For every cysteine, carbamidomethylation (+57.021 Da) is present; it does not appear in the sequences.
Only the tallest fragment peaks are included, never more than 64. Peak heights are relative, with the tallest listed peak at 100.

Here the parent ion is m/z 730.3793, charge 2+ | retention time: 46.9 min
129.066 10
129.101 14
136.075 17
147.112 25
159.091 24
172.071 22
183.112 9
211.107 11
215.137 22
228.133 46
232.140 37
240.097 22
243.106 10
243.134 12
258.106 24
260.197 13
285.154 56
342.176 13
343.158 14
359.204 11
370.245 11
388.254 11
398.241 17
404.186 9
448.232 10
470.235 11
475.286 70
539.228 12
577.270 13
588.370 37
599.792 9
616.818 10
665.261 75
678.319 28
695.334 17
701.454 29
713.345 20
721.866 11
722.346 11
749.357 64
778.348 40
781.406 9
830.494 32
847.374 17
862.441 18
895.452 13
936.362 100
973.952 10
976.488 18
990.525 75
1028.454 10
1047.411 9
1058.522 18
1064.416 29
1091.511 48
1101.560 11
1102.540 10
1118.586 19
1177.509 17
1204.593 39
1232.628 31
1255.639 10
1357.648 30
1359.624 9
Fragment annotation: 990.525 [y(8)] | 475.286 [y(4)] | 228.133 [b(2)] | 588.370 [y(5)] | 830.494 [y(7)] | 1232.628 [y(10)] | 701.454 [y(6)] | 147.112 [y(1)] | 1118.586 [y(9)] | 129.101 [y(1)-H2O] | 342.176 [b(3)] | 260.197 [y(2)] | 470.235 [b(4)] | 721.866 [p-NH3^2] | 211.107 [b(2)-NH3] | 1101.560 [y(9)-NH3] | 370.245 [y(3)-H2O] | 388.254 [y(3)] | 616.818 [y(10)^2]
ID: LNNQCELLSQLK
Match probability: 99%
Modifications: only the fixed ones
Formula: C61H106N18O21S
Calculated mass: 1458.7501 Da
Explained intensity: 32%
Bonds covered: 10 of 11
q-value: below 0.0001
Protein: Girdin (CCDC88A, Q3V6T2)
Position in protein: 1306-1317

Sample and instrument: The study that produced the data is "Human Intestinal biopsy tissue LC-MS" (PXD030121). Material from Homo sapiens was analysed. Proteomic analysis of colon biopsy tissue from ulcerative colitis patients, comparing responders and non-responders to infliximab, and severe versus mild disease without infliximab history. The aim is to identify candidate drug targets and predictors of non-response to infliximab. Conditions of this sample: material: colon biopsy tissue; clinical group: severe ulcerative colitis; treatment: none (no infliximab history). Enzyme: trypsin. Instrument = Orbitrap Exploris 480; fragmentation = HCD.